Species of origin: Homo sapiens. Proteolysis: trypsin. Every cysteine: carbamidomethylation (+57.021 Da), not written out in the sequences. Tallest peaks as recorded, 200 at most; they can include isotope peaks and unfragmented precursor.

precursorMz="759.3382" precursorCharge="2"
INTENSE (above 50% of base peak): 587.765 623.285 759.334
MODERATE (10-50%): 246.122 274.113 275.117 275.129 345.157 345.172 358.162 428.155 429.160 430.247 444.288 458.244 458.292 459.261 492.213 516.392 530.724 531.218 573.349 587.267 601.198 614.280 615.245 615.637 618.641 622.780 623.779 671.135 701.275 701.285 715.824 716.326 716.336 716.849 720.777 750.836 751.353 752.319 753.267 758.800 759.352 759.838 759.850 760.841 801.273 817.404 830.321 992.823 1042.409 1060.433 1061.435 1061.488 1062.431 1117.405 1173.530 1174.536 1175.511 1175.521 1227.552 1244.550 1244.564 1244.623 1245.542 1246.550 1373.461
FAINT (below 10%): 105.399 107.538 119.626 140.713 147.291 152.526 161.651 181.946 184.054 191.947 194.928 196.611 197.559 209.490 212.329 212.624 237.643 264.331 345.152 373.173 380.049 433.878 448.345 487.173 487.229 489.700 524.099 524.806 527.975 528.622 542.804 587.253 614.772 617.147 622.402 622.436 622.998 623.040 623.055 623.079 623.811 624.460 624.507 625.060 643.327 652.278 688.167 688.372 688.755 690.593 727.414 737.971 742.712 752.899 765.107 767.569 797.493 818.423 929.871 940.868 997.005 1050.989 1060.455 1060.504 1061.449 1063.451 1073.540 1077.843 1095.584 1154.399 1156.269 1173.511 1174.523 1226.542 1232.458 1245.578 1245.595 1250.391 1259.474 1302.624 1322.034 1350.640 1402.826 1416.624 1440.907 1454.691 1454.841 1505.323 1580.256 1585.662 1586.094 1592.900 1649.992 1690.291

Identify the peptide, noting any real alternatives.
SWALY(ph)EDEGVIR
Chance of being right: 99%

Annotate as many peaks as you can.
246.122 a2, 345.157 b3, 430.247 a4, 444.288 y4, 458.244 b4, 530.724 y8^2+, 573.349 y5, 587.267 y9^2+, 601.198 internal LY(ph)ED, 614.280 y10-17^2+, 622.780 y10^2+, 688.372 y6, 701.275 b5, 715.824 y11^2+, 716.326 y11^2+ iso1, 750.836 prec-17^2+, 817.404 y7, 830.321 b6, 1042.409 y8-18, 1060.433 y8, 1061.435 y8 iso1, 1062.431 y8 iso2, 1173.511 y9, 1174.523 y9 iso1, 1226.542 y10-18, 1227.552 y10-17, 1244.550 y10

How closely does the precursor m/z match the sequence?
Error +1.3 ppm vs. calculated m/z 759.3372.

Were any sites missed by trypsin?
None were missed.

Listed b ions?
b3, b4, b5 and b6.